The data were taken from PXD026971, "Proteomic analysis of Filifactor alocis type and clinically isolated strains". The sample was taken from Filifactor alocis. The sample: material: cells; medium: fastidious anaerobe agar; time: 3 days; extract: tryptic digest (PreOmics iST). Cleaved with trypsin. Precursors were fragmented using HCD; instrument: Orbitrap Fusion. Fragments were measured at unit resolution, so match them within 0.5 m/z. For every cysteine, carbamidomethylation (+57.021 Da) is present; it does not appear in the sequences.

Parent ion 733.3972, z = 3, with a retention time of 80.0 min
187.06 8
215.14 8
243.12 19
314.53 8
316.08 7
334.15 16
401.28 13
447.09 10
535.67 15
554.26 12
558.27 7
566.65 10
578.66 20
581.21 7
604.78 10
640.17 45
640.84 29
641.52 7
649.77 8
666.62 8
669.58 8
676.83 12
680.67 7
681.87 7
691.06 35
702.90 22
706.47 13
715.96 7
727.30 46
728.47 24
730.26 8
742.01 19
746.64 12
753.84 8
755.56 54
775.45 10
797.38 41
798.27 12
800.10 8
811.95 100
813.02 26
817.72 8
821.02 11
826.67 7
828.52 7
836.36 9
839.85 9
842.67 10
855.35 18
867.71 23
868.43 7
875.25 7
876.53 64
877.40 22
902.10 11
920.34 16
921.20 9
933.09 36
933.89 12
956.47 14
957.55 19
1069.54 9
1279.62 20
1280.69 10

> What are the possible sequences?
EGFLEIETPILTKPTPEGAR
How sure: 99%

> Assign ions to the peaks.
811.95 is y15 2+, 876.53 is y16 2+, 755.56 is y14 2+, 727.30 is y7, 640.17 is y12 2+, 933.09 is y17 2+, 691.06 is y13 2+, 728.47 is y7 iso1, 1279.62 is y12, 855.35 is y8, 334.15 is b3, 535.67 is y10 2+ or y15-H2O 3+, 956.47 is y9, 447.09 is b4, 1280.69 is y12 iso1, 1069.54 is y10, 187.06 is b2, 558.27 is b5-H2O, 316.08 is b3-H2O

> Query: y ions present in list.
y7, y8, y9, y10, y12, y13, y14, y15, y16 and y17.

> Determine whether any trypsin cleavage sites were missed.
None.

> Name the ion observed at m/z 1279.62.
You are looking at y12 at m/z 1279.62, which corresponds to the last 12 residues (PILTKPTPEGAR), charge 1+.